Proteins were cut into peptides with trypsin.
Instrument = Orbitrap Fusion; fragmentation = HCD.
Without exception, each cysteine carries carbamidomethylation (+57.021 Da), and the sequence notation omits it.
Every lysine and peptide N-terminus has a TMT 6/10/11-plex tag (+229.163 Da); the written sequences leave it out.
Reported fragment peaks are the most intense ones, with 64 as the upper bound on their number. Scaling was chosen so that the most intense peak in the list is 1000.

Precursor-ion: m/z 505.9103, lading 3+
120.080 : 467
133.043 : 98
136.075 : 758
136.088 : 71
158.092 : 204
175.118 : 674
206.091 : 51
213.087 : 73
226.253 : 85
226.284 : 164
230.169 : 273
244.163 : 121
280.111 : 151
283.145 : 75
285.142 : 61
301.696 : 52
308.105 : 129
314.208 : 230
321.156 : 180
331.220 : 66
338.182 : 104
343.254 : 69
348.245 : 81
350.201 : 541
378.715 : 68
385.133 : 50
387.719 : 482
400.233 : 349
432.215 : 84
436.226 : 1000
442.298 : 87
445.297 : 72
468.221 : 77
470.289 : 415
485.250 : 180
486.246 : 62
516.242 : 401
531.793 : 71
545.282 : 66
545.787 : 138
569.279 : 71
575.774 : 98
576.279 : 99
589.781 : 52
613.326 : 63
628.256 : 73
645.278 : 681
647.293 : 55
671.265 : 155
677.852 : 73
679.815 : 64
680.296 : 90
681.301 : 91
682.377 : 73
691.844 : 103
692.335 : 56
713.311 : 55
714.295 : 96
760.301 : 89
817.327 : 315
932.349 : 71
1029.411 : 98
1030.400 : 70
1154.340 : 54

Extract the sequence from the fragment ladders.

Taking the precursor at m/z 505.9103 with its charge of 3+, we get a neutral mass of 1514.709 Da.

Starting from water plus a proton (19.018), the y series reads from the C-terminus:
y1 175.118: +156.100 = R
y2 338.182: +163.064 = Y
y3 485.250: +147.068 = F
y4 645.278: +160.028 = C(+57.02)
y5 760.301: +115.023 = a gap consistent with D
y6 817.327: +57.026 = G
y7 932.349: +115.022 = D
y8 1029.411: +97.062 = P
Last y ion to MH+: 486.31 = a gap that may be R + T, after taking off the terminal +229.16 (this step gives no order)

These steps get as far as [gap 486.31]PDG[gap 115.023]CFYR, leaving the gaps open.

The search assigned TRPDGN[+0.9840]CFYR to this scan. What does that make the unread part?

486.31 Da is [+229.1629]-TR, whose residues add up to 486.312.
115.023 Da is N[+0.9840], whose residues add up to 115.027.
The whole peptide comes to 1514.714 Da, against 1514.709 measured.

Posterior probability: 0.99
Assigned peaks:
* 120.08 = imm F
* 133.04 = imm C(cam)
* 136.08 = imm Y
* 158.09 = y1-NH3
* 175.12 = y1
* 213.09 = internal PD
* 230.17 = tag ion
* 244.16 = b2 2+
* 280.11 = internal CF-CO
* 308.11 = internal CF
* 321.16 = y2-NH3
* 331.22 = b1
* 338.18 = y2
* 350.20 = b4 2+
* 378.72 = b5 2+
* 385.13 = internal PDGN[+0.9840]
* 436.23 = b6 2+
* 468.22 = y3-NH3
* 470.29 = b2-NH3
* 485.25 = y3
* 516.24 = b7 2+
* 589.78 = b8 2+
* 628.26 = y4-NH3
* 645.28 = y4
* 682.38 = b4-NH3
* 760.30 = y5
* 817.33 = y6
* 932.35 = y7
* 1029.41 = y8